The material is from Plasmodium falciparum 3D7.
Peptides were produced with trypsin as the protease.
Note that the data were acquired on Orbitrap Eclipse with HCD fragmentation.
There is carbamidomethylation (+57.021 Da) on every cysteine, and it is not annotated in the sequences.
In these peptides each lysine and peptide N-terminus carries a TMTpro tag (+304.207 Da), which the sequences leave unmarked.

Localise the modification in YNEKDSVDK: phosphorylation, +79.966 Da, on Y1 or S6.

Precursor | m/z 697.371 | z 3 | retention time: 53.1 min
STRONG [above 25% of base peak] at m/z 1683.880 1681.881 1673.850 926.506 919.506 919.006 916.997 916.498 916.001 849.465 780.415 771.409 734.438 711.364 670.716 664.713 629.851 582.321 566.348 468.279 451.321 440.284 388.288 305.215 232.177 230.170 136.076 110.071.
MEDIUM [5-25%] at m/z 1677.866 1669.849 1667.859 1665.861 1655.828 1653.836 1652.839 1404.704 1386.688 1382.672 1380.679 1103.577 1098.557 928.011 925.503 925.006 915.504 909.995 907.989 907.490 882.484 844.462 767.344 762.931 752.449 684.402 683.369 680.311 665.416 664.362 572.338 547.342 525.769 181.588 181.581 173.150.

The modification is placed on S6, which gives YNEKDS(+79.97)VDK. On the basis of b(1) at 468.279, b(5)(2+) at 629.851 and b(3) at 711.364, the site that fits is S6, not Y1.

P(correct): 99%
Peaks accounted for:
| m/z | ion |
|---|---|
| 136.08 | imm(Y) |
| 305.22 | tag ion |
| 440.28 | a(1) |
| 451.32 | y(1) |
| 468.28 | b(1) |
| 566.35 | y(2) |
| 572.34 | b(4)(2+) |
| 582.32 | b(2) |
| 629.85 | b(5)(2+) |
| 664.36 | b(6)-H3PO4(2+) |
| 664.71 | precursor-H3PO4(3+) |
| 665.42 | y(3) |
| 683.37 | a(3) |
| 711.36 | b(3) |
| 734.44 | y(4)-H3PO4 |
| 762.93 | y(8)-H3PO4(2+) |
| 771.41 | b(8)-H3PO4(2+) |
| 849.47 | y(5)-H3PO4 |